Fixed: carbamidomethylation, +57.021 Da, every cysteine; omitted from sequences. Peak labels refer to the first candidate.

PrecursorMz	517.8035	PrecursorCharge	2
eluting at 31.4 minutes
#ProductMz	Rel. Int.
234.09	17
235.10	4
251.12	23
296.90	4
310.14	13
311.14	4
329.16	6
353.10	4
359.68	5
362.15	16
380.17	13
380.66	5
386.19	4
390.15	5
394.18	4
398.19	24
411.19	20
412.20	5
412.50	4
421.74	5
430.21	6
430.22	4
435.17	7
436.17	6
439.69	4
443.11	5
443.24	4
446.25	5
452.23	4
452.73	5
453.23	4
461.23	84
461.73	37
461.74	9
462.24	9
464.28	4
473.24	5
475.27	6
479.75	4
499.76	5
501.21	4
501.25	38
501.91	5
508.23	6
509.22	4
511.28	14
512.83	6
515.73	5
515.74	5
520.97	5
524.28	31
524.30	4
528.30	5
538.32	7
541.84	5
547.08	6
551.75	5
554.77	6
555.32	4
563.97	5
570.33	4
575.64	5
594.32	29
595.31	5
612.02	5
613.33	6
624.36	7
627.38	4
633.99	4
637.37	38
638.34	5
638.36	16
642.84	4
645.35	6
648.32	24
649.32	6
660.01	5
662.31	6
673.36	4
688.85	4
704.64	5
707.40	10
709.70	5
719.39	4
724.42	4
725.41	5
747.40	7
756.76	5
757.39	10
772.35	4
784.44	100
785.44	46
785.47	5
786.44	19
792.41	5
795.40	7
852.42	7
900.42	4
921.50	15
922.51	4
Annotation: 310.14 y2 +YK, 411.19 y3 +T, 524.28 y4 +L, 637.37 y5 +I, 784.44 y6 +F, 921.50 y7 +H, 461.23 y7²⁺, 251.12 b2 +IH, 398.19 b3 +F, 511.28 b4 +I, 624.36 b5 +L, 725.41 b6 +T, 394.18 y3-NH3, 234.09 b2-NH3, 380.17 b3-H2O, 707.40 b6-H2O, 412.20 y3+i, 638.34 y5+i, 785.44 y6+i, 922.51 y7+i
Match: IHFILTYK, probability 0.99
Modified residues: none
Matched intensity: 46%
Protein match: Calreticulin (Q9ZNY3)
Precursor neutral mass: 1033.592 Da

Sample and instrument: Taxon: Euglena gracilis. Sample conditions: strain: NIES-48; material: cells; treatment: anaerobic (sealed, dark, no shaking, 2 days); medium: nitrogen-free modified Cramer-Myers medium pH 3.5; extract: K-epsilon-GG ubiquitin remnant peptide enrichment; method: timsTOF HT, 60 min gradient, DDA. The digest was prepared with trypsin. Low-resolution MS/MS; allow 0.5 m/z on fragment masses.